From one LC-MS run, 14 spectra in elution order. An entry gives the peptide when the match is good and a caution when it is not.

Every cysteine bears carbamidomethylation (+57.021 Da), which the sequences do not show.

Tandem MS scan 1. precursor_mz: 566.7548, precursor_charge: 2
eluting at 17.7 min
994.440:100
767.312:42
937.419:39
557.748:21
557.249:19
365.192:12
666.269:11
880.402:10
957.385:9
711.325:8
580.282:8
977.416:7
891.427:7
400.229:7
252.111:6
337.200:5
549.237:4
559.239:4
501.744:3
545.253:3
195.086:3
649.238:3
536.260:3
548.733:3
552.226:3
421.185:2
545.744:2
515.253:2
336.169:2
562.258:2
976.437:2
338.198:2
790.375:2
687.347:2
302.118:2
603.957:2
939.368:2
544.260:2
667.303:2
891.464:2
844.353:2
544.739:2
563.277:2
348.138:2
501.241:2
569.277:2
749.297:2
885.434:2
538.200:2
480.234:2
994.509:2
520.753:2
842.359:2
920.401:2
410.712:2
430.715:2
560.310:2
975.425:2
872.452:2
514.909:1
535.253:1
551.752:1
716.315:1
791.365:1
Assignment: no confident match
Some peaks fit a peptide that may have been co-isolated: HGGITNMMDR (2+), giving 195.09 b(2)+, 252.11 b(3)+, 365.19 b(4)+, 421.19 y(3)+, 552.23 y(4)+, 580.28 b(6)+, 666.27 y(5)+, 711.33 b(7)+, 767.31 y(6)+, 842.36 b(8)+, 880.40 y(7)+, 937.42 y(8)+, 994.44 y(9)+

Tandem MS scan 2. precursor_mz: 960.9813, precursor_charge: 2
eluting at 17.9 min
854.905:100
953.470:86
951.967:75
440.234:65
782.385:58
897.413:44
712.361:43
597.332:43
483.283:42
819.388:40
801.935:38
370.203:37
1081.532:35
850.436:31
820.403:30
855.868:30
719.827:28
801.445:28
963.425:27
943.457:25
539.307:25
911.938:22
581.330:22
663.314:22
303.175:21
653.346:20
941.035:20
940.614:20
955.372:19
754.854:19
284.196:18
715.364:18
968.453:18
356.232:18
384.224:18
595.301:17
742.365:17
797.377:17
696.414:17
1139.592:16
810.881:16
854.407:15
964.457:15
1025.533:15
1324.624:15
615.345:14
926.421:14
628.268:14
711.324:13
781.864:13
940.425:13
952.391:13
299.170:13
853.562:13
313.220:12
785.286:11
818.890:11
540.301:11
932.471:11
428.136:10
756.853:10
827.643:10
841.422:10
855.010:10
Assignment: VIAGAANNQLADENVHGAR via the M+1 peak, 0.90
Intensity explained: 42%
Bond coverage: 13 of 18
Ions assigned: 284.20 b(3)+, 303.18 y(3)+, 440.23 y(4)+, 483.28 b(6)+, 539.31 y(5)+, 597.33 b(7)+, 653.35 y(6)+, 754.85 y(14)++, 781.86 y(15)-NH3++, 782.39 y(7)+, 818.89 y(16)++, 819.39 y(16)++ M+1, 854.41 y(17)++, 854.91 y(17)++ M+1, 897.41 y(8)+, 951.97 prec-NH3++, 968.45 y(9)+, 1081.53 y(10)+

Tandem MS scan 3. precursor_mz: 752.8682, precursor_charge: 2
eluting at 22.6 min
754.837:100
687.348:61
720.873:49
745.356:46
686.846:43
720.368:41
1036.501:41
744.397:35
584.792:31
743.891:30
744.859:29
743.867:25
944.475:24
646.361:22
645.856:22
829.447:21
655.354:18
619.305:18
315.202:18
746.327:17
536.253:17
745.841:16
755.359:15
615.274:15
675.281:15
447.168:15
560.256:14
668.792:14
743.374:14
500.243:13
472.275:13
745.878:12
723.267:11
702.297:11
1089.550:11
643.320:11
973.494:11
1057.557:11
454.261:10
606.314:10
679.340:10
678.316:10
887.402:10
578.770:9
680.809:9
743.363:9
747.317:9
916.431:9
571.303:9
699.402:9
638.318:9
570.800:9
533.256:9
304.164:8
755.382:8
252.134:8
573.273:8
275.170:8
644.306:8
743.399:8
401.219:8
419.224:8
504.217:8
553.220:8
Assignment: M(+15.99)PAMLDAQNQLQK via the M+1 peak, 0.40; alternatively something else, 0.60
Ions assigned: 252.13 b(3)-CH4SO+, 275.17 y(2)+, 447.17 b(4)+, 560.26 b(5)+, 675.28 b(6)+, 720.37 prec-CH4SO++, 720.87 prec-CH4SO++ M+1, 743.36 prec-H2O++, 743.87 prec-H2O++ M+1, 829.45 y(7)+, 944.48 y(8)+, 1057.56 y(9)+

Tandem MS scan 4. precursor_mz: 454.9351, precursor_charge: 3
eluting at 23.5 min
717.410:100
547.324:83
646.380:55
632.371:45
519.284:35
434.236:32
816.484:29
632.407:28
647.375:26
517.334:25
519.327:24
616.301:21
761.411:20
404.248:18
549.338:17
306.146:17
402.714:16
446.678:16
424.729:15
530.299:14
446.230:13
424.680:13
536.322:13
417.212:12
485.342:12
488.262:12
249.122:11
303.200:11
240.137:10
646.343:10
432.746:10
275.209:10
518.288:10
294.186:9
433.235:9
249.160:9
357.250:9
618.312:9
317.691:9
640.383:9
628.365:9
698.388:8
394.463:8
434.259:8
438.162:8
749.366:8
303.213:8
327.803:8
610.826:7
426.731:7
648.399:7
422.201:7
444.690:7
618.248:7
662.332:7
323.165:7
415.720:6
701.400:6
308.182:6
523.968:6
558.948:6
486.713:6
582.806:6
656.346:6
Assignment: KYAAIIAEVEKK, 0.65; alternatively something else, 0.35
Ions assigned: 275.21 y(2)+, 306.15 int YAA, 404.25 y(3)+, 417.21 b(4)-NH3+, 434.24 b(4)+, 519.33 a(5)+, 530.30 b(5)-NH3+, 536.32 y(10)++, 547.32 b(5)+, 632.37 y(5)+, 816.48 y(7)+

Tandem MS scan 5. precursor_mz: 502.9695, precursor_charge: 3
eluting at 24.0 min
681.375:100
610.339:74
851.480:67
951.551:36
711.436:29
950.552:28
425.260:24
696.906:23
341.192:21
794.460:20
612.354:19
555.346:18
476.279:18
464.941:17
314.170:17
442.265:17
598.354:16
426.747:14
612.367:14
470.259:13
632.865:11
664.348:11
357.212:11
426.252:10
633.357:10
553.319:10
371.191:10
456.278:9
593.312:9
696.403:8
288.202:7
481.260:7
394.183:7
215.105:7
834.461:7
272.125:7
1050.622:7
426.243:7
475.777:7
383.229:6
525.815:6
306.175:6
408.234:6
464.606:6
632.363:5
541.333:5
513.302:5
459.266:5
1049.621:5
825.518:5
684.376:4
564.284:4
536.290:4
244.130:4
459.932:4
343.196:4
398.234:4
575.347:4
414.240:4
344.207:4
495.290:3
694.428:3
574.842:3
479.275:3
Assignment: no peptide assigned
Some peaks fit a peptide that may have been co-isolated: IKDVVVGIAGQHIR (3+), giving 288.20 y(2)+, 357.21 b(3)+, 425.26 y(3)+, 456.28 b(4)+, 553.32 y(4)+, 610.34 y(5)+, 681.38 y(6)+, 711.44 b(7)+, 794.46 y(7)+, 851.48 y(8)+, 950.55 y(9)+, 1049.62 y(10)+

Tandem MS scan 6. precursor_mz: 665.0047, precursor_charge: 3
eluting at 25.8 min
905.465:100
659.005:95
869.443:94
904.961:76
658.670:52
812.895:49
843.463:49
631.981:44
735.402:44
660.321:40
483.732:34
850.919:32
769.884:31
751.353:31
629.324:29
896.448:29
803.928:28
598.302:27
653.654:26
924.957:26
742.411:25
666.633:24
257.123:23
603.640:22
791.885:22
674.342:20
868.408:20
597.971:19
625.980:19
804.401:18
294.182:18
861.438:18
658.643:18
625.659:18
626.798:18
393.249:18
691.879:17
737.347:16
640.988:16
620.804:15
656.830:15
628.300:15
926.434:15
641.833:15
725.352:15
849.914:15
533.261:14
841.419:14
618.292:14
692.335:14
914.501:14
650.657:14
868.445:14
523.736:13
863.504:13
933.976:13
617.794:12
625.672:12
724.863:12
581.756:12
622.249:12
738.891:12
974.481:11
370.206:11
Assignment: not identified

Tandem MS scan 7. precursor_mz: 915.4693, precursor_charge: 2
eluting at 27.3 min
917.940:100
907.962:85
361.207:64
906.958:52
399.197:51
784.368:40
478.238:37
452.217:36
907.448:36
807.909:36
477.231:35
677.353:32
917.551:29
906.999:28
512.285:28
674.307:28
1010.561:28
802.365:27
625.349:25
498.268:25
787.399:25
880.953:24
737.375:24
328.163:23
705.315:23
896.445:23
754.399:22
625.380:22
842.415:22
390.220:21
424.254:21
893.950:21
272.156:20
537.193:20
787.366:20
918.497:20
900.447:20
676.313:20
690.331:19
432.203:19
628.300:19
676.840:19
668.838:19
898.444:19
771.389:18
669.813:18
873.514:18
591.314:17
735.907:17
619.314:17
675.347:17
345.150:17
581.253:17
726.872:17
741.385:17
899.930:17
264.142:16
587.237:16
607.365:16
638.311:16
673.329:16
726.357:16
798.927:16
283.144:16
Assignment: none found

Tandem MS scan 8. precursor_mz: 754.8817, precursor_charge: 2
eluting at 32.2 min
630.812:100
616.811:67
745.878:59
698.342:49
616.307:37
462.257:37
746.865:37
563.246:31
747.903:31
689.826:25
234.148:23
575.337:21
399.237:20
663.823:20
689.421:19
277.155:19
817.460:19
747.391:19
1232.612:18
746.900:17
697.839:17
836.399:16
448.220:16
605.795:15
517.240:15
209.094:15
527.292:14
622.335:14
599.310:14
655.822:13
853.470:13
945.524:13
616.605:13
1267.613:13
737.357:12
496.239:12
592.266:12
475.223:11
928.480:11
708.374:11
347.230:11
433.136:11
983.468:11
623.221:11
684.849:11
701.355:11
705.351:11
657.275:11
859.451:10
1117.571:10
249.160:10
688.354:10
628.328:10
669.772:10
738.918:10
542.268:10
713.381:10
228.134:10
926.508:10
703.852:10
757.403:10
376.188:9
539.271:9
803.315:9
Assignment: LYNGDQELIDISK via the M+1 peak, 0.45; alternatively LYDGDQELIDLSK, 0.40; alternatively something else, 0.15
Ions assigned for the first candidate: 234.15 y(2)+, 249.16 a(2)+, 277.16 b(2)+, 347.23 y(3)+, 448.22 b(4)+, 462.26 y(4)+, 563.25 b(5)+, 575.34 y(5)+, 616.31 y(11)++, 616.81 y(11)++ M+1, 697.84 y(12)++, 698.34 y(12)++ M+1, 745.88 prec-NH3++, 803.32 b(7)-NH3+, 817.46 y(7)+, 945.52 y(8)+, 1117.57 y(10)+
Likely interfering peptide: NKGVQFMLDAVCK (2+), giving 399.24 b(4)+, 527.29 b(5)+, 836.40 y(7)+, 983.47 y(8)+, 1267.61 y(11)+

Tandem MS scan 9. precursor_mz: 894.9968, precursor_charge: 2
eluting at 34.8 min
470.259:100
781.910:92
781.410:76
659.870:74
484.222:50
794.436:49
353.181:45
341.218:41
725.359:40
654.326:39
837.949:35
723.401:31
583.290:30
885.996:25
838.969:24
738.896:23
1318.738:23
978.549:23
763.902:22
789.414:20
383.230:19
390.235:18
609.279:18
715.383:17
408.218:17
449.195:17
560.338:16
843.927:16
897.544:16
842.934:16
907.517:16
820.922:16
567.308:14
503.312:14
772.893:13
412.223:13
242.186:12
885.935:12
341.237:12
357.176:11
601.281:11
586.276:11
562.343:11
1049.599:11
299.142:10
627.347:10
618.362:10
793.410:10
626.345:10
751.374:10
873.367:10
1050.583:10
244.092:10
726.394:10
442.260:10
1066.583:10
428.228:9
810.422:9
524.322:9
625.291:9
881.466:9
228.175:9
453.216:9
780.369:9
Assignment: not identified

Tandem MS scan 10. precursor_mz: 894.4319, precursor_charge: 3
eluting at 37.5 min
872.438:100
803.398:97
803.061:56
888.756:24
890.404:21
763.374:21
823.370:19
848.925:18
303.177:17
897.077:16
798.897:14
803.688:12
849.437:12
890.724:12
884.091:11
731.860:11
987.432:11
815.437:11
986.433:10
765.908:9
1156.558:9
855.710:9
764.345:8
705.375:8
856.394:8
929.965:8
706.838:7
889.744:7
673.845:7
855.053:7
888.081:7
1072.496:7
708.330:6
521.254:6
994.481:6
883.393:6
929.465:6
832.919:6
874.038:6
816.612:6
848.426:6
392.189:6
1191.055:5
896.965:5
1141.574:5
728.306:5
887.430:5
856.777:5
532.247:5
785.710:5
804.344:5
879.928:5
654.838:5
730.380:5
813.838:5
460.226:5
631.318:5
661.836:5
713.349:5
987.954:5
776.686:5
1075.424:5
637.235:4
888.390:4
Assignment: no confident match

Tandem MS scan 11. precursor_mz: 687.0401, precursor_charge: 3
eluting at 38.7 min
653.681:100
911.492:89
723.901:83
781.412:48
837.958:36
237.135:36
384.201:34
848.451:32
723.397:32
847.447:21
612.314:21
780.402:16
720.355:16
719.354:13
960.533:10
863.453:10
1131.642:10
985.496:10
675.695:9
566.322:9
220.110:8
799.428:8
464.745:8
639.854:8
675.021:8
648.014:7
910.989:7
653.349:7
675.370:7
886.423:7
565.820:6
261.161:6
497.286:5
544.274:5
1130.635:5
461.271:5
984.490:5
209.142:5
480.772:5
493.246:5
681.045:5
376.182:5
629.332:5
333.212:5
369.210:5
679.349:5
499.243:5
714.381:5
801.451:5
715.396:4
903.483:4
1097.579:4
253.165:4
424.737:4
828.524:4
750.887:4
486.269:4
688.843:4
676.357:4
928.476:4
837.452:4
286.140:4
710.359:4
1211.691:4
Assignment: unidentified
Some peaks fit a peptide that may have been co-isolated: VHFIDPAFGLLKEEQVSK (3+), giving 237.14 b(2)+, 333.21 y(3)+, 384.20 b(3)+, 461.27 y(4)+, 497.29 b(4)+, 612.31 b(5)+, 719.35 y(6)+, 780.40 b(7)+, 847.45 y(7)+, 960.53 y(8)+, 984.49 b(9)+, 1097.58 b(10)+, 1130.64 y(10)+

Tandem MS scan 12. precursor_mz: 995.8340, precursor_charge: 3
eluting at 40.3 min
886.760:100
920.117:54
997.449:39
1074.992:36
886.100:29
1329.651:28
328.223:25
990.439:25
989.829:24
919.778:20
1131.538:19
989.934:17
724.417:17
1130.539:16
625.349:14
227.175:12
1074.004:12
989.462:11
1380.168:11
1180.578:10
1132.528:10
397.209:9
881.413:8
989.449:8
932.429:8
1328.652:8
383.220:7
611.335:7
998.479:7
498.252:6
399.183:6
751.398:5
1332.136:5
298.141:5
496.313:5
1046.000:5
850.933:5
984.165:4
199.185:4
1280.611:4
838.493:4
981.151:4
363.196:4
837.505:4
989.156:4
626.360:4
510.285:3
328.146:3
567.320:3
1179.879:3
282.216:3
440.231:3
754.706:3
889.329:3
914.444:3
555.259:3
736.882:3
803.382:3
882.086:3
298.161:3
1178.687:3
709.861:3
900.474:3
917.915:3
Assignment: LINQGMILGMSAFVYRSEDSKTFYSK, 0.25; alternatively something else, 0.75
Ions assigned: 227.18 b(2)+, 397.21 y(3)+, 914.44 y(15)++, 989.83 prec-H2O+++, 1329.65 y(11)-H2O+, 1380.17 y(24)++

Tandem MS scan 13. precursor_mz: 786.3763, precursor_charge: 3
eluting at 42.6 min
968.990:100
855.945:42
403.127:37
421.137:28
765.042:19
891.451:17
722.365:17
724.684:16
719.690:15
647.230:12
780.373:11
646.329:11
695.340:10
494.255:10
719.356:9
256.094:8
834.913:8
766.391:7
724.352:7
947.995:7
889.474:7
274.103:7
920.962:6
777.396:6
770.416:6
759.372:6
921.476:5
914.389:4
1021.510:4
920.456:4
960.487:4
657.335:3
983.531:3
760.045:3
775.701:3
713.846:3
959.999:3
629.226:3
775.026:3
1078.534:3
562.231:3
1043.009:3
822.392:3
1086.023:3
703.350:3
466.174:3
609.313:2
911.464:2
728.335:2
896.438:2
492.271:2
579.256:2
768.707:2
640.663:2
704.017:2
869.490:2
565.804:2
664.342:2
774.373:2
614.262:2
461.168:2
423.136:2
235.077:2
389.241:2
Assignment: no reliable match

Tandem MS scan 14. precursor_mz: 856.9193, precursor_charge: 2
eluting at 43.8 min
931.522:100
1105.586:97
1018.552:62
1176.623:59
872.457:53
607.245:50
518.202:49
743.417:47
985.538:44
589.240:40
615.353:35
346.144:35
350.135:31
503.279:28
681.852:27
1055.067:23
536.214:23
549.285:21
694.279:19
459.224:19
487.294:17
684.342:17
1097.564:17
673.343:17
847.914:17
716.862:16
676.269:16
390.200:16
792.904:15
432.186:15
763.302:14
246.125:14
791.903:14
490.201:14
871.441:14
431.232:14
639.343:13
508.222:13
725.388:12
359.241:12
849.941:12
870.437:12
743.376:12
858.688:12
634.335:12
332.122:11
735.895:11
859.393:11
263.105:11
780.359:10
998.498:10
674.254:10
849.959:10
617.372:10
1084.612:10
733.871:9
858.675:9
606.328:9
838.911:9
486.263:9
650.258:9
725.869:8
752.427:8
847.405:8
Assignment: no confident match
Some peaks fit a peptide that may have been co-isolated: DFSWASSPAFILDGAK (2+), giving 263.11 b(2)+, 350.14 b(3)+, 390.20 y(4)+, 503.28 y(5)+, 536.21 b(4)+, 694.28 b(6)+, 931.52 y(9)+, 1018.55 y(10)+, 1105.59 y(11)+, 1176.62 y(12)+

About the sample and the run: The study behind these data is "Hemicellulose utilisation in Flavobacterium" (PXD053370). Species sampled: Flavobacterium sp. F52. Digestion enzyme: trypsin. Mass spectrometer: Orbitrap Fusion.